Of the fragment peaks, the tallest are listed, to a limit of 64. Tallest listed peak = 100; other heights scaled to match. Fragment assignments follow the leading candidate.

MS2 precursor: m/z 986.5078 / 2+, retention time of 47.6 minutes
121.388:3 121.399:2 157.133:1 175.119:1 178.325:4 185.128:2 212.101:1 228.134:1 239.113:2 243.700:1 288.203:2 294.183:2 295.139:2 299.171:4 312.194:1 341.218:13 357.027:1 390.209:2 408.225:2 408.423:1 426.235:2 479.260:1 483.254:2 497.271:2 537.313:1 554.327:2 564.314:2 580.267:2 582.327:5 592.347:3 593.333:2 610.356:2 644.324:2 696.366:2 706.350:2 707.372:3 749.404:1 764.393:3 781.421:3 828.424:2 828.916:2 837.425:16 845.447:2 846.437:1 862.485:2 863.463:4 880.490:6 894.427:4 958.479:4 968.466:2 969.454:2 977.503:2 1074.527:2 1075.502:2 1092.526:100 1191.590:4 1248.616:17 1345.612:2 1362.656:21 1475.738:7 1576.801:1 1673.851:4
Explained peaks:
1092.526	y10
1362.656	y13
1248.616	y12
837.425	y16^2+
1475.738	y14
880.490	b9
582.327	PTLNGV internal
1191.590	y11
894.427	y8
863.463	b9-NH3
299.171	b3
1673.851	y16
764.393	b8-NH3
707.372	b7-NH3
781.421	b8
592.347	b6-H2O
828.424	y16-H2O^2+
426.235	LNPT internal
1075.502	y10-NH3
706.350	y6
862.485	b9-H2O
610.356	b6
185.128	b2
828.916	y16-NH3^2+
390.209	y3
593.333	b6-NH3
497.271	b5
483.254	PTLNG internal
977.503	parent-H2O^2+
294.183	PTL-H2O internal
212.101	NP internal
1576.801	y15
479.260	b5-H2O
312.194	PTL internal
157.133	a2
228.134	LN internal
175.119	y1
Putative peptide: ALNPTLNGVPTSTTNTSQR
How sure: almost certain
Also possible: none close
PTMs: none; Chemical formula: C81H138N26O31; Theoretical neutral mass: 1971.0021 Da; Matched intensity: 80%; Cleavages seen: 12 of 18; Organism: Rhodotorula toruloides; Neutral mass: 1971.001 Da; Termini: one end was not made by the enzyme; Stretches of unproven order: A1-L2, P10-T11, S12-T13, T14-T16, S17-Q18

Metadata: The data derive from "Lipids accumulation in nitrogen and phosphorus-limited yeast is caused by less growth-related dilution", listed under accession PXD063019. Species in the dataset: Yarrowia lipolytica and Rhodotorula toruloides. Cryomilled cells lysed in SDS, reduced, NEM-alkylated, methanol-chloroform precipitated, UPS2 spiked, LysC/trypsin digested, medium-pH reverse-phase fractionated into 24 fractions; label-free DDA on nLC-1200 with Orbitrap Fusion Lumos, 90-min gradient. The sample: strain: IFO0880; material: cells; method: label-free data-dependent acquisition, Orbitrap Fusion Lumos. The proteins had been digested by trypsin. Ion dissociation was performed by HCD.